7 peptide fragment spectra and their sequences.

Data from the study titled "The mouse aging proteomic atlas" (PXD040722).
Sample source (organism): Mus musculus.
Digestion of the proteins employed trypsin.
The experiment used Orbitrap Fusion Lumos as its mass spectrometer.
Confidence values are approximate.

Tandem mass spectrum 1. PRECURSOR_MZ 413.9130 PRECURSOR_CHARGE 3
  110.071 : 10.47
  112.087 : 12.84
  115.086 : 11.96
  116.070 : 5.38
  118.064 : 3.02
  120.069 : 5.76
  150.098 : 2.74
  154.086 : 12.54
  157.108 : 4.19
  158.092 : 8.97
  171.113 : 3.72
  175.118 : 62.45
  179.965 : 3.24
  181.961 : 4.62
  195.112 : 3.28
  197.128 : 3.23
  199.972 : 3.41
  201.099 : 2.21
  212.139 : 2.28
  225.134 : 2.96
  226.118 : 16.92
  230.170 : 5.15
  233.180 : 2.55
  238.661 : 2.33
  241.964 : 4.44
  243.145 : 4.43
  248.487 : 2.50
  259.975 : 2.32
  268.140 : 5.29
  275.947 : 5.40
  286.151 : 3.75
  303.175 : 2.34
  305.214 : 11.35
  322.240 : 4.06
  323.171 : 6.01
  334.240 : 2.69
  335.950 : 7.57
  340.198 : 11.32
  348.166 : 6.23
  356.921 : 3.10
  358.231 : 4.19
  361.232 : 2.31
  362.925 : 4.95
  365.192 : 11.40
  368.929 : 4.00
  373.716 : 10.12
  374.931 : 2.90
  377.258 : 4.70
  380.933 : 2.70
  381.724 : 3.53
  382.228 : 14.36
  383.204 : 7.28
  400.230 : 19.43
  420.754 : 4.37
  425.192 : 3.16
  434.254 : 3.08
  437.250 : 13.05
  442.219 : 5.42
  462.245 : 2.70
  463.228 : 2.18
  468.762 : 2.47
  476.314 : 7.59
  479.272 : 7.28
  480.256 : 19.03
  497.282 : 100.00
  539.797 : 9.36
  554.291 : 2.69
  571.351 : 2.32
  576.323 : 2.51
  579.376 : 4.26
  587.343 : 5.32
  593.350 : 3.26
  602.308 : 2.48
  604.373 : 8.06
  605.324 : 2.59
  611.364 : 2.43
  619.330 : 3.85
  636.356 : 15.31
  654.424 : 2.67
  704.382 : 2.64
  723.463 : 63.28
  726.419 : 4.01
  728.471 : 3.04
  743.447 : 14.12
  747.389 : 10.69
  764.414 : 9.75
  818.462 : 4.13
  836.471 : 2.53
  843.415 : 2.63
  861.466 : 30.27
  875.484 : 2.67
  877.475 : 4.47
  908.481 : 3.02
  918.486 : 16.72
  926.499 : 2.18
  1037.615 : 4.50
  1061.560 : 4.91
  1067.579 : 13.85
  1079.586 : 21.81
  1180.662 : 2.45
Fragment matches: immonium R-NH3 112.09 | y1-H2O 157.11 | y1-NH3 158.09 | y1 175.12 | y2-NH3 286.15 | y2 303.18 | tag ion 305.21 | PPQ internal 323.17 | a1 334.24 | y3-NH3 383.20 | y3 400.23 | b5++ 420.75 | y4-H2O 479.27 | y4-NH3 480.26 | y4 497.28 | PQRPP internal 576.32 | b3 587.34 | y5-NH3 636.36 | PQRPPQ internal 704.38 | b4-NH3 726.42 | b4 743.45 | y6-NH3 764.41 | y7-NH3 861.47
Peptide candidates:
  [TMTpro]-GPQRPPQR (confidence 0.99)
Protein match: Monocarboxylate transporter 4 (Slc16a3, P57787)
Residues: 213-220
Precursor neutral mass: 1238.717 Da

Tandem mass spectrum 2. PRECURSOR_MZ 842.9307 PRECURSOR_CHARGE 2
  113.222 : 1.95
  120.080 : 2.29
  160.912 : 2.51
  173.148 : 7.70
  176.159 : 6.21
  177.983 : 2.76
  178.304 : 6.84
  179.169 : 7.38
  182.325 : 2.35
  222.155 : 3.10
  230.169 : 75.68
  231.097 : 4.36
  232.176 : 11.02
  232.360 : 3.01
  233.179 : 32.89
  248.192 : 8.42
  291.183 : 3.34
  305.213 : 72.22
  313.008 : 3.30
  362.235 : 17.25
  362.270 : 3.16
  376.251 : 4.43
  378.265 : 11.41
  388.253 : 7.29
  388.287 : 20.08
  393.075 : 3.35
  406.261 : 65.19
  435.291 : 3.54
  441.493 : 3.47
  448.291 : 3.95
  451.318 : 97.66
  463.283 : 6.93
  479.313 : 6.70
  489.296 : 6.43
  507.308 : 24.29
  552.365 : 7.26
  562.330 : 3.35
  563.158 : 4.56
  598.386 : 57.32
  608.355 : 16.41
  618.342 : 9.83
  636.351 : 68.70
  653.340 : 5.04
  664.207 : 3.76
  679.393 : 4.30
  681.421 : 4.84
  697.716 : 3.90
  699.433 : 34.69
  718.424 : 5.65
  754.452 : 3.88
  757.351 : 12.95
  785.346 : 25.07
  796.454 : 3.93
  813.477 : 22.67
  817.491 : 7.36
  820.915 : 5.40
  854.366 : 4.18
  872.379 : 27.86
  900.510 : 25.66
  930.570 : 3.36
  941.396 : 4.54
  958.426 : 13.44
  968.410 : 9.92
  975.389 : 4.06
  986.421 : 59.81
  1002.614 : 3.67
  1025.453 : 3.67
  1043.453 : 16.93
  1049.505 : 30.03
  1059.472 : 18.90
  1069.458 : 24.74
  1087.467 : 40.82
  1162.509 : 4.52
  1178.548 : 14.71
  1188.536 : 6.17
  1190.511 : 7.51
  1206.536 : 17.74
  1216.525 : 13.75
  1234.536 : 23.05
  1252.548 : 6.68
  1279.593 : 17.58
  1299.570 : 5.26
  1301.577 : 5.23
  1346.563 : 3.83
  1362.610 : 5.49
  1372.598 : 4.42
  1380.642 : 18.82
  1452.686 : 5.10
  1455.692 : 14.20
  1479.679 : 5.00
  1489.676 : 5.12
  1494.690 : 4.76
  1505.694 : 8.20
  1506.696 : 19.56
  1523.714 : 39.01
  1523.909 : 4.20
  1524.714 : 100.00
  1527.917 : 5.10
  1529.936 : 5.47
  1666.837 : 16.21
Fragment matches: immonium F 120.08 | TE internal 231.10 | tag ion 305.21 | a1 378.27 | b1 406.26 | y1 451.32 | a2 479.31 | b2-H2O 489.30 | b2 507.31 | y2 598.39 | a3 608.36 | b3-H2O 618.34 | b3 636.35 | y3-H2O 681.42 | y3 699.43 | a4 757.35 | b4 785.35 | y4-NH3 796.45 | y4 813.48 | b5-H2O 854.37 | b5 872.38 | y5 900.51 | a6 958.43 | b6-H2O 968.41 | b6 986.42 | y6 1049.51 | a7 1059.47 | b7-H2O 1069.46 | b7 1087.47 | y7 1178.55 | a8 1206.54 | b8-H2O 1216.53 | b8 1234.54 | y8 1279.59
Peptide candidates:
  [+304.2071]-TTEC[+45.9877]SNTFK[+304.2071] (confidence 0.90)
Protein match: WD40 repeat-containing protein SMU1 (Smu1, Q3UKJ7)
Residues: 380-388
Precursor neutral mass: 1683.847 Da

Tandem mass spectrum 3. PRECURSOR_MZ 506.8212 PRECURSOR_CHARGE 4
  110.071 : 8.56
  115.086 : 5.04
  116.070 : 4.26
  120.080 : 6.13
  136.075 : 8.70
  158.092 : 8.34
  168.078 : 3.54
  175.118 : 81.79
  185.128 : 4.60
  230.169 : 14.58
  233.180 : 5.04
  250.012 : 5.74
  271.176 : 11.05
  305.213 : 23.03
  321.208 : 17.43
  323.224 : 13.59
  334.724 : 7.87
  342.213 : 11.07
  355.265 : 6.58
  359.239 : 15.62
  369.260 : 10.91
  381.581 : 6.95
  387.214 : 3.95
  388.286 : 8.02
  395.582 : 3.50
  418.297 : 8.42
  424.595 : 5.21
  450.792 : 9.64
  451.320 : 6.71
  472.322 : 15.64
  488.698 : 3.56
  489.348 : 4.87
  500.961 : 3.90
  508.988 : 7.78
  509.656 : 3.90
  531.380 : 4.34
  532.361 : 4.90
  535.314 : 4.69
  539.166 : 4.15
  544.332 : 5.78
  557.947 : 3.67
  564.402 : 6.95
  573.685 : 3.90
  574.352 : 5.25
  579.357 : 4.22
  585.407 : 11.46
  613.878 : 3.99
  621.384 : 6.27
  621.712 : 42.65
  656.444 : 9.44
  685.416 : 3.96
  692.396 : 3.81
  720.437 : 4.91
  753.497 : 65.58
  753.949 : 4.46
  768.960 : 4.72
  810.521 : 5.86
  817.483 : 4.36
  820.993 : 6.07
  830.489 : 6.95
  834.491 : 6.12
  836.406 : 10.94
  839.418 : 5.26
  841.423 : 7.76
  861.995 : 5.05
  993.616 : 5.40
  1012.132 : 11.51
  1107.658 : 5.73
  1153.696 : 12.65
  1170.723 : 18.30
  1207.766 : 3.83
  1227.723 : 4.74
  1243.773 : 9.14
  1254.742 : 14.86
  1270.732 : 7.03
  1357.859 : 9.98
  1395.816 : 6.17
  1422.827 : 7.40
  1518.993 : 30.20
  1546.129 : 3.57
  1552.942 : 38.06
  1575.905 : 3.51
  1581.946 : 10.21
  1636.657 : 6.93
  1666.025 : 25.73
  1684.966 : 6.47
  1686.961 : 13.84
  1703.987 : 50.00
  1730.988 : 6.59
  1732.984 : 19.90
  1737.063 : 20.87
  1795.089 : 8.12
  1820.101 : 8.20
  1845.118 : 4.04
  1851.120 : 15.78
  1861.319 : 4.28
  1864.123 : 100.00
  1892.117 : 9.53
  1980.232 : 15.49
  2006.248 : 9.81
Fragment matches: immonium Y 136.08 | y1-NH3 158.09 | y1 175.12 | y2-NH3 271.18 | tag ion 305.21 | y3-NH3 342.21 | y3 359.24 | b1++ 369.26 | b5+++ 424.60 | b2++ 450.79 | y4 472.32 | y5 585.41 | y6 656.44 | b7++ 720.44 | y7 753.50 | y9-NH3 993.62 | y10-NH3 1107.66 | b4-NH3 1153.70 | b4 1170.72 | b5-NH3 1254.74 | y11-NH3 1270.73 | b7-NH3 1422.83 | b8 1552.94 | b9 1666.03 | b10 1737.06
Peptide candidates:
  [TMTpro]-K[TMTpro]YNRTPALIALR (confidence 0.99)
Precursor neutral mass: 2023.256 Da

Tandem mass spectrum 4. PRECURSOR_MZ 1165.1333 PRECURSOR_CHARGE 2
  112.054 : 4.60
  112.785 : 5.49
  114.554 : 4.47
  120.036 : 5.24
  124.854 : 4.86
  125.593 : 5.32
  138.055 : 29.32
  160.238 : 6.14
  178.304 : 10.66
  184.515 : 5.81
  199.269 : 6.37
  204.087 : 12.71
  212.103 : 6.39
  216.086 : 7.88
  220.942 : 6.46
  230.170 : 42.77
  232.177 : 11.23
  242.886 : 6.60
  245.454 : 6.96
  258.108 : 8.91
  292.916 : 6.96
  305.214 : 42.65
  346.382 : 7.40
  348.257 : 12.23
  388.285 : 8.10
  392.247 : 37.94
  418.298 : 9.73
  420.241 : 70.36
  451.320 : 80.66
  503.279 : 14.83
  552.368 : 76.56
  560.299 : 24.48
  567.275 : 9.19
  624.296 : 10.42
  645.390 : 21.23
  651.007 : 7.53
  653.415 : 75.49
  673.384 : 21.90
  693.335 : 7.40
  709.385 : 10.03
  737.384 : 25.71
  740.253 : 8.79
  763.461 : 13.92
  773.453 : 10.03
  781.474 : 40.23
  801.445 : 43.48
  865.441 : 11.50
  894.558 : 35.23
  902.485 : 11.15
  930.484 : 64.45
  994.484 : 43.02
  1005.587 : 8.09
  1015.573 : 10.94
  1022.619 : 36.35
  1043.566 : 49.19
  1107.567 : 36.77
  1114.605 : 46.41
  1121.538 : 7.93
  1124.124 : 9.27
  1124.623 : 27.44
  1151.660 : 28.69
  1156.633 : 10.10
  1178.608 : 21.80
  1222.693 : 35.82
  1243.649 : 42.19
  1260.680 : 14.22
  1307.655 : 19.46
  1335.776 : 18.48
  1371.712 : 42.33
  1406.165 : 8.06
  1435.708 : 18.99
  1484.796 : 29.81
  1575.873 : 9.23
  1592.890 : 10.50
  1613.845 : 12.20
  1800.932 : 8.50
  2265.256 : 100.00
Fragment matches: QE internal 258.11 | tag ion 305.21 | a1 392.25 | b1 420.24 | y1 451.32 | b2-CH4SO 503.28 | y2 552.37 | b3-CH4SO 560.30 | b2 567.28 | b3 624.30 | y3 653.42 | b4-CH4SO 673.38 | a4 709.39 | b4 737.38 | y4-H2O 763.46 | y4 781.47 | b5-CH4SO 801.45 | b5 865.44 | y5 894.56 | b6-CH4SO 930.48 | b6 994.48 | y6-NH3 1005.59 | y6 1022.62 | b7-CH4SO 1043.57 | b7 1107.57 | b8-CH4SO 1114.61 | y7 1151.66 | b8 1178.61 | y8 1222.69 | b9-CH4SO 1243.65 | b9 1307.66 | y9 1335.78 | b10-CH4SO 1371.71 | b10 1435.71 | b11-CH4SO 1484.80 | y11 1592.89
Peptide candidates:
  [TMTpro]-DM[Oxidation]GLQELAEQLQTTK[TMTpro] (confidence 0.99)
Protein match: Apoptosis-associated speck-like protein containing a CARD (Pycard, Q9EPB4)
Residues: 75-89
Precursor neutral mass: 2328.252 Da

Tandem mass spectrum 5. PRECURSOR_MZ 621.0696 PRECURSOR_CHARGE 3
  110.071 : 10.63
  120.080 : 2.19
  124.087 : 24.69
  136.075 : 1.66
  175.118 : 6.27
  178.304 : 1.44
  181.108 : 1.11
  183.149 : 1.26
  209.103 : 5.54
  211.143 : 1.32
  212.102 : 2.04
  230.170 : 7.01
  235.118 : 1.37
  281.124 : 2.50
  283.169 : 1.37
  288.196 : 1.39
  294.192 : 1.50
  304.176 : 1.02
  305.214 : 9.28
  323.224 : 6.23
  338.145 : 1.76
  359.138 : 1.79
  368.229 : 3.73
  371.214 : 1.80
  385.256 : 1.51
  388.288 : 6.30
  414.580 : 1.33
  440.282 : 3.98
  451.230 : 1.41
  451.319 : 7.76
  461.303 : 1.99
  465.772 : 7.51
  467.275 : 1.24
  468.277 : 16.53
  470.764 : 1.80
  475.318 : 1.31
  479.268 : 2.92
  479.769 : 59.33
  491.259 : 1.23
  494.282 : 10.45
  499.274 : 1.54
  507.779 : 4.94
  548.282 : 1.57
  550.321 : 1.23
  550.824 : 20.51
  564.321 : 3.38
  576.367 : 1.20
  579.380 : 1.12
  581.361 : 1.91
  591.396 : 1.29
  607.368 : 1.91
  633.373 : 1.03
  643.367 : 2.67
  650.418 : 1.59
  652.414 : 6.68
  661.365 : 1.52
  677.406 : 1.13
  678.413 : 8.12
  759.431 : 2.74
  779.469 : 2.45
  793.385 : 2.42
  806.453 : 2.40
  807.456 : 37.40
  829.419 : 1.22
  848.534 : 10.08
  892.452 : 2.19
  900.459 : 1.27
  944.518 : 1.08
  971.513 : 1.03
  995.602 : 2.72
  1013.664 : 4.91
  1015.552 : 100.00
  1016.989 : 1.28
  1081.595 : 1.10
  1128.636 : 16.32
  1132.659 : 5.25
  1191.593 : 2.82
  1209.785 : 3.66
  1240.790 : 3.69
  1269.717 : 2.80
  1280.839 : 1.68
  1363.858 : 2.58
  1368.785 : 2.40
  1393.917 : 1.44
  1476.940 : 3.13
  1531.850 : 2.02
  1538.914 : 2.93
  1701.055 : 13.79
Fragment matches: immonium Y 136.08 | y1 175.12 | tag ion 305.21 | y3-NH3 368.23 | y3 385.26 | a1 440.28 | b1 468.28 | b2 581.36 | y6 652.41 | y8 848.53 | b3 1013.66 | b5 1209.79 | y9 1280.84 | b7 1363.86 | y10 1393.92 | b8 1476.94
Peptide candidates:
  [TMTpro]-YLK[TMTpro]PVPGLPLR (confidence 0.90)
Protein match: PDZ domain-containing protein 8 (Pdzd8, B9EJ80)
Residues: 47-57
Precursor neutral mass: 1860.187 Da

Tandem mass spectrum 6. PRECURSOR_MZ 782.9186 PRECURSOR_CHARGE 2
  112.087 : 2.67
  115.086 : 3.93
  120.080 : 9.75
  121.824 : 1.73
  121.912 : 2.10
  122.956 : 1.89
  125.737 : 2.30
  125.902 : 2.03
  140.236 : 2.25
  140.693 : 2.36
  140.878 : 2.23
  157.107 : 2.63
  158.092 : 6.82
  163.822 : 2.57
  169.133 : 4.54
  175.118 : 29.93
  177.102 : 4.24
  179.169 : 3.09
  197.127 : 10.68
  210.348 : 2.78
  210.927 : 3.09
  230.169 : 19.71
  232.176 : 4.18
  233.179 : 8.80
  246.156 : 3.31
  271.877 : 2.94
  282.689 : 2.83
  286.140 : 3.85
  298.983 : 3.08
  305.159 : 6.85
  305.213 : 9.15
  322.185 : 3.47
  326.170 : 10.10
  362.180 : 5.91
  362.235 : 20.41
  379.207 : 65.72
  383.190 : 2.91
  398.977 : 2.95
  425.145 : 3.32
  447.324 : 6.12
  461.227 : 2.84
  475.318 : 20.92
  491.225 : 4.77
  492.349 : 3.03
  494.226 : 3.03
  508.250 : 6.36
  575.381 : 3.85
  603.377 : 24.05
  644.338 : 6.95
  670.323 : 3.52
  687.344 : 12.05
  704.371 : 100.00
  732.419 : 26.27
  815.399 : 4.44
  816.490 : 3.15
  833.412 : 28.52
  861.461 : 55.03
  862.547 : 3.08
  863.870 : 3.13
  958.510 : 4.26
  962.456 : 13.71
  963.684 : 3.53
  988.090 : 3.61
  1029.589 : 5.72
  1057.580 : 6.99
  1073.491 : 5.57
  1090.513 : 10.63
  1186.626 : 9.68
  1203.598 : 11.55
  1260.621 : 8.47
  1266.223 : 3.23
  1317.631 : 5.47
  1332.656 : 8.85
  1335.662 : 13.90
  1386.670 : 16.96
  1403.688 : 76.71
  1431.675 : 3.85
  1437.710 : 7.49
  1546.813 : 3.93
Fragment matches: immonium R-NH3 112.09 | immonium F 120.08 | y1-H2O 157.11 | y1-NH3 158.09 | PV-CO internal 169.13 | y1 175.12 | PV internal 197.13 | VEG internal 286.14 | y2-NH3 305.16 | tag ion 305.21 | y2 322.19 | EPV internal 326.17 | y3-NH3 362.18 | b1 362.24 | y3 379.21 | PVEG internal 383.19 | a2 447.32 | b2 475.32 | y4-NH3 491.23 | y4 508.25 | a3 575.38 | b3 603.38 | y6-NH3 687.34 | y6 704.37 | b4 732.42 | y7-H2O 815.40 | y7 833.41 | b5 861.46 | b6 958.51 | y8 962.46 | a7 1029.59 | b7 1057.58 | y9-NH3 1073.49 | y9 1090.51 | b8 1186.63 | y10 1203.60
Peptide candidates:
  [TMTpro]-GLQEEPVEGFR (confidence 0.99)
Precursor neutral mass: 1563.823 Da

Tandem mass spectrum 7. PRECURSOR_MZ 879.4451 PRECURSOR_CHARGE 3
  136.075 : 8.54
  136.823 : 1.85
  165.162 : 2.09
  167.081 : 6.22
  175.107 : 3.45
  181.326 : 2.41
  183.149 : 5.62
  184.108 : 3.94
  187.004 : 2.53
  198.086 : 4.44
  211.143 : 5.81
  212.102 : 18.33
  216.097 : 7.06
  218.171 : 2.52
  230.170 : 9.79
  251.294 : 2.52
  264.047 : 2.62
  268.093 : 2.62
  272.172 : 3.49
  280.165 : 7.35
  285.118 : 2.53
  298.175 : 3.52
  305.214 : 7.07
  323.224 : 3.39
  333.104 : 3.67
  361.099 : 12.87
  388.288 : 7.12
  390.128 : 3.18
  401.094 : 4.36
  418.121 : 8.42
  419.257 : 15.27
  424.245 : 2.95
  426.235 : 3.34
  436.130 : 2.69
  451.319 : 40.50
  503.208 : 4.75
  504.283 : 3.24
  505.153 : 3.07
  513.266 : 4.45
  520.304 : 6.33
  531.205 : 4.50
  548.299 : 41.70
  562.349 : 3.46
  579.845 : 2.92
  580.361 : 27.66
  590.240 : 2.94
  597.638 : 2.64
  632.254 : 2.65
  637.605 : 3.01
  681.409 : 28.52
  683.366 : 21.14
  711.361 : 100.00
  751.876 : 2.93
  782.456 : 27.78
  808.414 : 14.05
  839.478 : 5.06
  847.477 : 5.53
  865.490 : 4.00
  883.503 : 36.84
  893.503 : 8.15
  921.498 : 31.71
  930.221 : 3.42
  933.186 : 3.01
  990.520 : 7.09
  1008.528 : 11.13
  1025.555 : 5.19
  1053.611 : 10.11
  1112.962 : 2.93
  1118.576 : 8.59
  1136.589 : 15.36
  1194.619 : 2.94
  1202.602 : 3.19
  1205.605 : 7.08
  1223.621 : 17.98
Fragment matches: immonium Y 136.08 | PL-CO internal 183.15 | PN-CO internal 184.11 | SQ-H2O internal 198.09 | PL internal 211.14 | PN internal 212.10 | SQ internal 216.10 | NC[+45.9877] internal 264.05 | PLS-H2O internal 280.17 | PLS internal 298.18 | tag ion 305.21 | PNC[+45.9877] internal 361.10 | PNC[+45.9877]G internal 418.12 | b1 419.26 | PLSQ internal 426.24 | y1 451.32 | PLSQS internal 513.27 | a2 520.30 | PNC[+45.9877]GI internal 531.21 | b2 548.30 | y2-H2O 562.35 | y2 580.36 | PNC[+45.9877]GIT internal 632.25 | y3 681.41 | a3 683.37 | b3 711.36 | y4 782.46 | b4 808.41 | y5-H2O 865.49 | y5 883.50 | a5 893.50 | b5 921.50 | b6-H2O 990.52 | b6 1008.53 | y7 1053.61 | b7-H2O 1118.58 | b7 1136.59 | y8 1202.60 | b8-H2O 1205.61 | b8 1223.62
Peptide candidates:
  [+304.2071]-NEYPLSQSPNC[+45.9877]GITTTEK[+304.2071] (confidence 0.90)
Protein match: Titin (Ttn, A2ASS6)
Residues: 7851-7868
Precursor neutral mass: 2635.313 Da